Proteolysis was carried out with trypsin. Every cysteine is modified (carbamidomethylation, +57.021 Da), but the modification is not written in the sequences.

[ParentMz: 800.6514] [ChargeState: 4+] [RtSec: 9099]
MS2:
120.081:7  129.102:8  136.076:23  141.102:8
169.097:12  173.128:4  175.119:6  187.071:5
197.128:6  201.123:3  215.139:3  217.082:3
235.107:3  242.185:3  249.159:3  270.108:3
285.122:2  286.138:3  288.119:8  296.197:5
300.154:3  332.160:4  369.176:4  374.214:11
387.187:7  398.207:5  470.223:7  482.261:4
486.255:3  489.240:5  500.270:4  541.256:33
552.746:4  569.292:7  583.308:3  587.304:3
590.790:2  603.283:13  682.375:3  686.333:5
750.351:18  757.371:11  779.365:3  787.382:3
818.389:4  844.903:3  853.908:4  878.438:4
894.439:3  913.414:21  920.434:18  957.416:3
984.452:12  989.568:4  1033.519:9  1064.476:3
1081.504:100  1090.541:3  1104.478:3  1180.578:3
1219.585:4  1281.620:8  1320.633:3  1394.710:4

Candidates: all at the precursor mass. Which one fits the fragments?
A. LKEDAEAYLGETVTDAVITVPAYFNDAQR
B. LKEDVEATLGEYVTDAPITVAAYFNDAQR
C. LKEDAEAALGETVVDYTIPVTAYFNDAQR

A, sequence LKEDAEAYLGETVTDAVITVPAYFNDAQR. Totals of matched b and y ions: 24 for A, 10 for B and 13 for C.

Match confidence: very strong
Annotated peaks: 175.12 (y(1)), 374.21 (y(3)), 489.24 (y(4)), 603.28 (y(5)), 750.35 (y(6)), 913.41 (y(7)), 984.45 (y(8)), 1081.50 (y(9)), 541.26 (y(9)^2+), 1180.58 (y(10)), 590.79 (y(10)^2+), 1281.62 (y(11)), 1394.71 (y(12)), 242.19 (b(2)), 486.26 (b(4)), 686.33 (b(6)), 757.37 (b(7)), 920.43 (b(8)), 1033.52 (b(9)), 1090.54 (b(10)), 1219.59 (b(11)), 1320.63 (b(12)), 818.39 (b(15)^2+), 853.91 (b(16)^2+), 1064.48 (y(9)-NH3), 844.90 (b(16)-H2O^2+), 894.44 (b(17)-H2O^2+), 141.10 (int(PA-CO)), 169.10 (int(PA)), 173.13 (int(TV-CO)), 187.07 (int(DA)), 197.13 (int(VP)), 201.12 (int(TV)), 215.14 (int(IT)), 217.08 (int(TD)), 235.11 (int(AY)), 270.11 (int(GET-H2O)), 286.14 (int(DAV)), 288.12 (int(GET)), 300.15 (int(LGE)), 332.16 (int(PAY)), 387.19 (int(GETV)), 120.08 (immonium F), 136.08 (immonium Y)